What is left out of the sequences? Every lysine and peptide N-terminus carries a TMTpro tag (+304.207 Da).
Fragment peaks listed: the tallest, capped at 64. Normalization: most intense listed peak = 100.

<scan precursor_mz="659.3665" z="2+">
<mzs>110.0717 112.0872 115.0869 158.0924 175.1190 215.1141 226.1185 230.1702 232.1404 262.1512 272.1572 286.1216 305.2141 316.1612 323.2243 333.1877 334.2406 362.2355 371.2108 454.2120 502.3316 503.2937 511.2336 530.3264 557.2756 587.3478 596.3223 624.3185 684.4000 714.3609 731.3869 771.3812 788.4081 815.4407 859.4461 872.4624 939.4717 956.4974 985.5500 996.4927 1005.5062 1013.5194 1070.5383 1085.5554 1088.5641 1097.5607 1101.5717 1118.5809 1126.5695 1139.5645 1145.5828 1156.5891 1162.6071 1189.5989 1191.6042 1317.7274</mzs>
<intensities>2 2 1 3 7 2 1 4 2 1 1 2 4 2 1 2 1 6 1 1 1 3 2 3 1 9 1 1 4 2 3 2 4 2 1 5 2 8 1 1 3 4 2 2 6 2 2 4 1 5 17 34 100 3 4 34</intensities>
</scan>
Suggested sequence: GPAGPMGLTGR (confident, 99%)
Mods: only the fixed ones
Formula: C50[13C]7H97N15[15N]2O16S
Calculated mass: 1316.7195 Da
Error: -0.8 ppm
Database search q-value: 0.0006
Protein match: Collagen alpha-1(V) chain (COL5A1, P20908)
Protein positions: 559-569
Taxon: Homo sapiens
Precursor neutral mass: 1316.718 Da
Order taken from the database: none
Peak labels: Imm-R-NH3 = 112.0872, y(1)-NH3 = 158.0924, y(1) = 175.1190, y(2)-NH3 = 215.1141, internal-PAG = 226.1185, y(2) = 232.1404, internal-GPM = 286.1216, whole tag = 305.2141, y(3)-NH3 = 316.1612, y(3) = 333.1877, a(1) = 334.2406, b(1) = 362.2355, internal-PAGPM = 454.2120, a(3) = 502.3316, y(5) = 503.2937, internal-PAGPMG = 511.2336, b(3) = 530.3264, internal-PMGLTG = 557.2756, b(4) = 587.3478, b(5) = 684.4000, y(7)-NH3 = 714.3609, y(7) = 731.3869, y(8)-NH3 = 771.3812, y(8) = 788.4081, b(6) = 815.4407, y(9) = 859.4461, b(7) = 872.4624, y(10)-NH3 = 939.4717, y(10) = 956.4974, b(8) = 985.5500, precursor = 1317.7274

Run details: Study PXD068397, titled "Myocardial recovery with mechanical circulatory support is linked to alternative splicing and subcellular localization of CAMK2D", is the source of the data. The biological source of the sample is Homo sapiens. The sample was digested using trypsin. Mass spectrometer: Q Exactive HF-X. Multiply charged fragments may be listed at their singly charged m/z, since the data were charge-deconvoluted.